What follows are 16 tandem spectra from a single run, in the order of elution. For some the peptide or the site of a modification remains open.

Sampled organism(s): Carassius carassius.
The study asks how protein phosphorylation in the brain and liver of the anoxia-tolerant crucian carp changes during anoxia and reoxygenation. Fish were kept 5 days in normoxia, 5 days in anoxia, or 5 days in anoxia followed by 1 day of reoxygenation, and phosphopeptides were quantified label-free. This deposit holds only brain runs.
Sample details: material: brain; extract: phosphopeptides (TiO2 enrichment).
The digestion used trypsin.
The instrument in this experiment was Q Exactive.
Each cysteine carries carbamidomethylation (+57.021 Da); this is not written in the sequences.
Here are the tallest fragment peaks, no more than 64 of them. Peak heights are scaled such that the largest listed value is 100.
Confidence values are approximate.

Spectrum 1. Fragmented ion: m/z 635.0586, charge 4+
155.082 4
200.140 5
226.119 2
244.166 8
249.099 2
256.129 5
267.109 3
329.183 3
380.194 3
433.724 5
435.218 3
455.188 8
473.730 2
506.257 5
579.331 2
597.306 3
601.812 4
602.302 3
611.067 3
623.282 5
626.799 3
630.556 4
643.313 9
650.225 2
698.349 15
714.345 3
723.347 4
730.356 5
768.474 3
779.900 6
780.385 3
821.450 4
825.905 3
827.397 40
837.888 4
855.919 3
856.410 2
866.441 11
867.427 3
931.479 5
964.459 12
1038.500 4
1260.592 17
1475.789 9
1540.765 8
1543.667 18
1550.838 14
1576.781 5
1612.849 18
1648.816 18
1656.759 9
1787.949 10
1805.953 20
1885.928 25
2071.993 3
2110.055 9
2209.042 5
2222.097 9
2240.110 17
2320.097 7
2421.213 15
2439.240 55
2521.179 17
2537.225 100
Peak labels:
y4+: 435.218
y5+: 506.257
y6+: 643.313
y7+: 730.356
y8+: 827.397
y9+: 964.459
y18+: 2071.993
y19+: 2209.042
b2+: 200.140
b3+: 329.183
b5+: 579.331
b7+: 821.450
b14++: 855.919
y9-H2O++: 473.730
y20-H3PO4+: 2240.110
y20-H2O+: 2320.097
b13-H3PO4+: 1475.789
b14-H3PO4+: 1612.849
parent-H2O++++: 630.556
parent+: 2537.225
EHL internal: 380.194
Peptide call: AKEHLLEQTKS(ph)LDHPSHASSNK
Estimated probability: 0.60
Also possible: AKEHLLEQT(ph)KSLDHPSHASSNK (0.40)
These differ only in where the modification sits.

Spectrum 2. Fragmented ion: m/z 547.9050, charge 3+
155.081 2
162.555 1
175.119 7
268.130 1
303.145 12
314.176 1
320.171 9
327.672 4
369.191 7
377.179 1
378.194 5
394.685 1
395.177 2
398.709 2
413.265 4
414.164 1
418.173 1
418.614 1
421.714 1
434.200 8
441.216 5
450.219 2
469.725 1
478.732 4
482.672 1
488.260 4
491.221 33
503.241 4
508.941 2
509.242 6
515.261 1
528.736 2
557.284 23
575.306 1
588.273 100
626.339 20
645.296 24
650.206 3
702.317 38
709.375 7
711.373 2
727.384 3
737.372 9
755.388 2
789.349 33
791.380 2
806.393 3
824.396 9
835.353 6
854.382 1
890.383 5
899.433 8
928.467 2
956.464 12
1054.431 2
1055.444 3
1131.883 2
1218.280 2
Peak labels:
y1+: 175.119
y3+: 377.179
y4+: 434.200
y5+: 491.221
y6+: 588.273
y7+: 645.296
y8+: 702.317
y9+: 789.349
y9++: 395.177
b2+: 320.171
b4+: 488.260
b10+: 1054.431
y12-H3PO4++: 528.736
b2-NH3+: 303.145
b5-H3PO4+: 557.284
b6-H3PO4++: 327.672
b7-H3PO4+: 755.388
b7-H2O+: 835.353
b7-H3PO4++: 378.194
b8-H3PO4++: 421.714
b9-H3PO4+: 899.433
b9-H3PO4++: 450.219
b10-H3PO4+: 956.464
b10-H3PO4++: 478.732
GP internal: 155.081
PGGSD internal: 414.164
b10+ isotope: 1055.444
Peptide call: YRPAS(ph)PTSGGPGGSDR
Estimated probability: 0.99
Bonds covered: 10 of 15; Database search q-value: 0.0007

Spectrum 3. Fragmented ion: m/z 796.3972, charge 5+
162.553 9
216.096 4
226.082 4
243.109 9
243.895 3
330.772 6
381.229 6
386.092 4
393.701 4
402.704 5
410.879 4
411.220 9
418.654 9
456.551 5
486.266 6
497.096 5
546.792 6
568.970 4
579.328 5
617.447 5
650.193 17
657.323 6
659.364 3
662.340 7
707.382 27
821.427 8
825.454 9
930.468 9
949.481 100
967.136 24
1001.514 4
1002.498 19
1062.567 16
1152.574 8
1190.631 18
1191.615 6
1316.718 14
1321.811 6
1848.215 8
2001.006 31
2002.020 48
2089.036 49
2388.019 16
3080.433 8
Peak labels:
y4+: 486.266
y7+: 825.454
y11+: 1316.718
y18+: 2002.020
y18++: 1001.514
y19+: 2089.036
y21++: 1152.574
b3+: 381.229
b5+: 579.328
b6+: 707.382
b7+: 821.427
b7++: 411.220
b8+: 949.481
b9+: 1062.567
b10+: 1190.631
b7-NH3++: 402.704
QN internal: 243.109
Peptide call: (pyro)-QIRPTQNQIQNQNQSQSPSNTNATPEHKPNKPQNK
Estimated probability: 0.90
Bonds covered: 13 of 34; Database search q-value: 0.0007

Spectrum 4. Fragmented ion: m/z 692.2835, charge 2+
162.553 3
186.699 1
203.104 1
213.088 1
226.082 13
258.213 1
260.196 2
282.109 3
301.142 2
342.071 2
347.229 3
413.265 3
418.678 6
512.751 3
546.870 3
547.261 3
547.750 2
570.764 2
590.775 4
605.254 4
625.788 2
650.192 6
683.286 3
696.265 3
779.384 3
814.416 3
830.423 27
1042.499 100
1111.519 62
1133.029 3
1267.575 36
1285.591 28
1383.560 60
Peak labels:
y2+: 260.196
y3+: 347.229
y7+: 830.423
y9+: 1042.499
y10++: 605.254
b3+: 342.071
y9-H2O++: 512.751
y10-H3PO4+: 1111.519
parent-H2O++: 683.286
parent+: 1383.560
PD internal: 213.088
Peptide call: SSS(ph)PDHSCVSLK
Estimated probability: 0.80
Also possible: S(ph)SSPDHSCVSLK (0.10)
These differ only in where the modification sits.

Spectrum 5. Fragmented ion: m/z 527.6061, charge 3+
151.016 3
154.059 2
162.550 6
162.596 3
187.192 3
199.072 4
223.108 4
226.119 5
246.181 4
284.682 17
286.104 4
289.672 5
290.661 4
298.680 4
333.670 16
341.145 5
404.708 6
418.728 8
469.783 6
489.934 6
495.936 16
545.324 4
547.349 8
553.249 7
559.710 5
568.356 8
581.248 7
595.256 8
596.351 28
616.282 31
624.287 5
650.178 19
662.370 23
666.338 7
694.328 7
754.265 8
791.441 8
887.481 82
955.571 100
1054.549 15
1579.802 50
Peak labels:
y2+: 246.181
y5+: 547.349
y6+: 662.370
y8+: 887.481
b4+: 581.248
b5+: 694.328
b5-H3PO4+: 596.351
b5-H3PO4++: 298.680
a4+: 553.249
PQD internal: 341.145
Peptide call: RKS(ph)ELPQDISTVK
Estimated probability: 0.90
Bonds covered: 5 of 12; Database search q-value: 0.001

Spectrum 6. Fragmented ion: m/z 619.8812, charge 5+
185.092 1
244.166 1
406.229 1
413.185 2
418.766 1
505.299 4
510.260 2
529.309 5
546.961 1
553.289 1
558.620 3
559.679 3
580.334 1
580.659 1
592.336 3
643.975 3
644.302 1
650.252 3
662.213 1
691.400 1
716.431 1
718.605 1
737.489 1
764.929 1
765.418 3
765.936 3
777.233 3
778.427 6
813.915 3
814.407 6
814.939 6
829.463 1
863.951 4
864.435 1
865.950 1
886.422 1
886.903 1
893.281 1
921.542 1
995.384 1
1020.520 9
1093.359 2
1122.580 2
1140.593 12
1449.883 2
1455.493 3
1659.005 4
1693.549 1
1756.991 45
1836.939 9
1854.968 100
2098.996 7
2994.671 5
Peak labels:
y4+: 406.229
y5+: 505.299
y7+: 691.400
y8+: 778.427
y25+++: 886.422
b7+: 893.281
b9+: 1093.359
b11++: 662.213
b13++: 777.233
b9-H3PO4+: 995.384
b13-H3PO4+: 1455.493
Peptide call: DS(ph)RHDSDAEDDDDVKKPALQSSVVATSK
Estimated probability: 0.50
Also possible: DSRHDS(ph)DAEDDDDVKKPALQSSVVATSK (0.40)
These differ only in where the modification sits.

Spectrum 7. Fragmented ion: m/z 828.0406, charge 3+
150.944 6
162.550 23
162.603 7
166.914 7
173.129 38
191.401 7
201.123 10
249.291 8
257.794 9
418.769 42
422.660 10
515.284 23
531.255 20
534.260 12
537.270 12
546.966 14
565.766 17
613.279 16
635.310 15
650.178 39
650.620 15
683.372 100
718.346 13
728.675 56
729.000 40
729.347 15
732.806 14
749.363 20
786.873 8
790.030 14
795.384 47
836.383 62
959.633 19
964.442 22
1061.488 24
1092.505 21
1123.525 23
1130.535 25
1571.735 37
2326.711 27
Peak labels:
y5+: 534.260
y6+: 635.310
y8+: 836.383
y9+: 964.442
y10+: 1061.488
y10++: 531.255
b2+: 201.123
y11-H3PO4++: 565.766
y16-H3PO4+: 1571.735
y21-H3PO4++: 1092.505
b11-H2O+: 1123.525
a2+: 173.129
parent-H3PO4+++: 795.384
PKEEE internal: 613.279
Peptide call: SIPKEEEPSGSLS(ph)PQSNTANSSR
Estimated probability: 0.80
Also possible: SIPKEEEPSGS(ph)LSPQSNTANSSR (0.05); other (0.15)
These differ only in where the modification sits.

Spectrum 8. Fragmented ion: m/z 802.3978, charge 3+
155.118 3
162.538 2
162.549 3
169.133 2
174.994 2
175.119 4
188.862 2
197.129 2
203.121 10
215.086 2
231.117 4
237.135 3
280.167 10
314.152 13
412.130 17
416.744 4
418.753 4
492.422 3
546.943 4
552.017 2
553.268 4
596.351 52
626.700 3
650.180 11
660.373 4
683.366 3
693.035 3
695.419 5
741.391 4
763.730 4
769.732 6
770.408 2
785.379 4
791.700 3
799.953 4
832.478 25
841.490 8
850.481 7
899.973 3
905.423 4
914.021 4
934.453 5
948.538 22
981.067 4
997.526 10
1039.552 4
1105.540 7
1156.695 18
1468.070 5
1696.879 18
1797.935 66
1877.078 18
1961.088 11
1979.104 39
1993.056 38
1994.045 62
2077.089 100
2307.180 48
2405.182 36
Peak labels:
y1+: 175.119
y5+: 596.351
y6+: 695.419
y7+: 832.478
y7++: 416.744
y10+: 1156.695
y15+: 1696.879
y16+: 1797.935
y18+: 1994.045
y18++: 997.526
b2+: 231.117
b3+: 412.130
b16++: 905.423
y15-H3PO4++: 799.953
y16-H3PO4++: 850.481
y18-H3PO4++: 948.538
y19-H3PO4+: 2077.089
b3-H3PO4+: 314.152
a2+: 203.121
parent-H3PO4+++: 769.732
parent+: 2405.182
PV-CO internal: 169.133
PV internal: 197.129
HV internal: 237.135
Peptide call: VMT(ph)PVTSGKTS(ph)PVKHVPQPVR
Estimated probability: 0.65
Also possible: VMT(ph)PVTS(ph)GKTSPVKHVPQPVR (0.15); VMT(ph)PVTSGKT(ph)SPVKHVPQPVR (0.10)
These differ only in where the modification sits.

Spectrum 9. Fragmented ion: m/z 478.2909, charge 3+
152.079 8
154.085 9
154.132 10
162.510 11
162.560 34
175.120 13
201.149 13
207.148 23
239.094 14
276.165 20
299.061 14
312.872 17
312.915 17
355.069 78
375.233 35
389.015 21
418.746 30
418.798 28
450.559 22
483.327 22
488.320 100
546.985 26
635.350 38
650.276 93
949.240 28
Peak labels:
y1+: 175.120
y2+: 276.165
y3+: 375.233
y4+: 488.320
y5+: 635.350
b5+: 483.327
Peptide call: LKGAILTTM(ox)LVTR
Estimated probability: 0.99
Bonds covered: 6 of 12; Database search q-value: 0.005

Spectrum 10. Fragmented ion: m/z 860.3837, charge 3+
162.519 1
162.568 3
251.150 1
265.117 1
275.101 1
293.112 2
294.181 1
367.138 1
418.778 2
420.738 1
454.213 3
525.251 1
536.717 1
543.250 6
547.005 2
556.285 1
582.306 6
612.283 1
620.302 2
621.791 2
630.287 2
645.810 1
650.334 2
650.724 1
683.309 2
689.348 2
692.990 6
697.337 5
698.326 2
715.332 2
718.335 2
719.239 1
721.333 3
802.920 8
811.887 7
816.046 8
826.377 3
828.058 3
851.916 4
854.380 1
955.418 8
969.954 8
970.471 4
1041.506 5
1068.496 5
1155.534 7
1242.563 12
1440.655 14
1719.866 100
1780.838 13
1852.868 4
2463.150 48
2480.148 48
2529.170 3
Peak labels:
y2+: 294.181
y3+: 454.213
y4+: 582.306
y5+: 697.337
y6+: 826.377
y7+: 955.418
y8+: 1068.496
y9+: 1155.534
y10+: 1242.563
y10++: 621.791
y12+: 1440.655
b2+: 293.112
b4+: 543.250
b5+: 630.287
y14-H3PO4++: 811.887
y16-H3PO4+: 1780.838
y18-H3PO4++: 969.954
b2-H2O+: 275.101
b4-H2O+: 525.251
b5-H2O+: 612.283
b6-H2O+: 683.309
b10-H3PO4+: 1041.506
b12-H3PO4++: 620.302
a2+: 265.117
parent-H2O+++: 854.380
Peptide call: EYLHSAGTIS(ph)PTSSLEEDKCFK
Estimated probability: 0.95
Bonds covered: 13 of 21

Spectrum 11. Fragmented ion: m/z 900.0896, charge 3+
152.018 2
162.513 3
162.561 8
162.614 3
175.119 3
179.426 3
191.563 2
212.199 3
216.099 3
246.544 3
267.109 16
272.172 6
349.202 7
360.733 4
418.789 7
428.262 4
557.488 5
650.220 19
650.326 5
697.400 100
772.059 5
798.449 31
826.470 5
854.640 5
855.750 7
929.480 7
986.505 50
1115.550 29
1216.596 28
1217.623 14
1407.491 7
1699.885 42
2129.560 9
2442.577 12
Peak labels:
y1+: 175.119
y2+: 272.172
y4+: 428.262
y7+: 697.400
y7++: 349.202
y8+: 798.449
y9+: 929.480
y10+: 986.505
y11+: 1115.550
y12+: 1216.596
b2+: 216.099
EH internal: 267.109
Peptide call: NTS(ph)FSEHKLTTGVTEGMTPTAGVPR
Estimated probability: 0.35
Also possible: NTSFS(ph)EHKLTTGVTEGMTPTAGVPR (0.25); NTSFSEHKLTT(ph)GVTEGMTPTAGVPR (0.15); NTSFSEHKLT(ph)TGVTEGMTPTAGVPR (0.15)
These differ only in where the modification sits.

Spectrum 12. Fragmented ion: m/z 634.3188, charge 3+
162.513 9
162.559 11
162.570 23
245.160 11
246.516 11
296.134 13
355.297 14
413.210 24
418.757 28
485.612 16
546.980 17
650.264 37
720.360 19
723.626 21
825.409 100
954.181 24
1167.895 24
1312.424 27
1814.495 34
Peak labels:
y7+: 825.409
y7++: 413.210
b6+: 720.360
Peptide call: KTLS(ph)PLQDLPEIDHSK
Estimated probability: 0.50
Also possible: KT(ph)LSPLQDLPEIDHSK (0.05); other (0.45)
These differ only in where the modification sits.

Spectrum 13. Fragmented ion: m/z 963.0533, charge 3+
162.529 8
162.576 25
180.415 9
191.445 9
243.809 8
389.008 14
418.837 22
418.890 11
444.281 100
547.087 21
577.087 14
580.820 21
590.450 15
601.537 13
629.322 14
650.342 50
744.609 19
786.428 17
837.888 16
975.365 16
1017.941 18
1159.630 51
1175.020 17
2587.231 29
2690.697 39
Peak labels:
y4+: 444.281
y7+: 786.428
y10+: 1159.630
b6+: 629.322
Peptide call: KQGSIDS(ph)DMEDS(ph)DCPYIENVPSIK
Estimated probability: 0.55
Also possible: other (0.45)

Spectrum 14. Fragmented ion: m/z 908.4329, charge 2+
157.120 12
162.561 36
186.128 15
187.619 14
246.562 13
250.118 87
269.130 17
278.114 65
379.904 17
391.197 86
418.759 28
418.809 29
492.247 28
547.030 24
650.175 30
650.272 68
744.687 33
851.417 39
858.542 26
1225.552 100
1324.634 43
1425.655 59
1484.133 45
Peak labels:
y7+: 851.417
y10+: 1225.552
y11+: 1324.634
y12+: 1425.655
b2+: 278.114
b3+: 391.197
b4+: 492.247
a2+: 250.118
Peptide call: NYLTVDQMTDFINNK
Estimated probability: 0.90
Bonds covered: 5 of 14; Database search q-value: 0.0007

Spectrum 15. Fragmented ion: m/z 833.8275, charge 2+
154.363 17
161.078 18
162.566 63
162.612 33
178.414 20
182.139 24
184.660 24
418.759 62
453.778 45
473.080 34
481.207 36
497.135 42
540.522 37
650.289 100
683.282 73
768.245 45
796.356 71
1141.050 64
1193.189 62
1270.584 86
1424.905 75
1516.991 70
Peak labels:
y4+: 481.207
y6+: 683.282
y7+: 796.356
y11+: 1270.584
Peptide call: DS(ph)NPFTEIAMSSCK
Estimated probability: 0.90
Bonds covered: 4 of 13; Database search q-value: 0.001

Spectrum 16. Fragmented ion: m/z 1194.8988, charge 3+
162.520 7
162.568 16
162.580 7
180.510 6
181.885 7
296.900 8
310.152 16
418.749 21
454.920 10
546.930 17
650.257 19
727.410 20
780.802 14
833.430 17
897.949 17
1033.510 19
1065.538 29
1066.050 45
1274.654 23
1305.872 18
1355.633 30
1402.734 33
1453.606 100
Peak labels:
y8+: 833.430
y10+: 1033.510
y12+: 1274.654
y13+: 1402.734
y20++: 1065.538
b13+: 1453.606
b13-H3PO4+: 1355.633
Peptide call: IQS(ph)DVTHSAMFGVPVSQSTQQLQEATAEASLNK
Estimated probability: 0.25
Also possible: IQSDVTHS(ph)AMFGVPVSQSTQQLQEATAEASLNK (0.20); IQSDVT(ph)HSAMFGVPVSQSTQQLQEATAEASLNK (0.10); other (0.45)
These differ only in where the modification sits.